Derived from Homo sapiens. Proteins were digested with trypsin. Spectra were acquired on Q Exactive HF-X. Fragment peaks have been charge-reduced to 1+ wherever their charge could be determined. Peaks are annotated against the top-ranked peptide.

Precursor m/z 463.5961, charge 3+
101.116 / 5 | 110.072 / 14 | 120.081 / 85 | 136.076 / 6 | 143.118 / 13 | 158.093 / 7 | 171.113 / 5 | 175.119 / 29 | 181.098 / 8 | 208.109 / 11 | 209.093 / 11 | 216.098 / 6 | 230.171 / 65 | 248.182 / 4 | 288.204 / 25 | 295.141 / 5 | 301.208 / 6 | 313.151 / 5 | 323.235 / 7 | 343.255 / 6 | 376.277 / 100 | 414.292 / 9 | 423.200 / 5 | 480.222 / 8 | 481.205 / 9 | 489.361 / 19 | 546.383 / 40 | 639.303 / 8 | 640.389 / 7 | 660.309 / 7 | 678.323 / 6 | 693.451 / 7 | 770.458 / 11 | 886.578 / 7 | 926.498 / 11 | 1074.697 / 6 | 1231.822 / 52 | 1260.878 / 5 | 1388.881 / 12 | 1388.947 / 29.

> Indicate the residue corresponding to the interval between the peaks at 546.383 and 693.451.
Observed difference: 147.068. Matching residue: phenylalanine (F). Residue mass: 147.068.

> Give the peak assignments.
immonium F at 120.081, internal-GI-CO at 143.118, internal-GI at 171.113, b2-H2O at 208.109, b2-NH3 at 209.093, internal-SQ at 216.098, cleaved tag at 230.171, b3-H2O at 295.141, b3 at 313.151, y1 at 376.277, b4-H2O at 423.200, b5-H2O at 480.222, b5-NH3 at 481.205, y2 at 489.361, y3 at 546.383, b7-H2O at 678.323, y4 at 693.451

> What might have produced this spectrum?
QPSQGPTFGIK[TMT6plex] (confidence 0.99)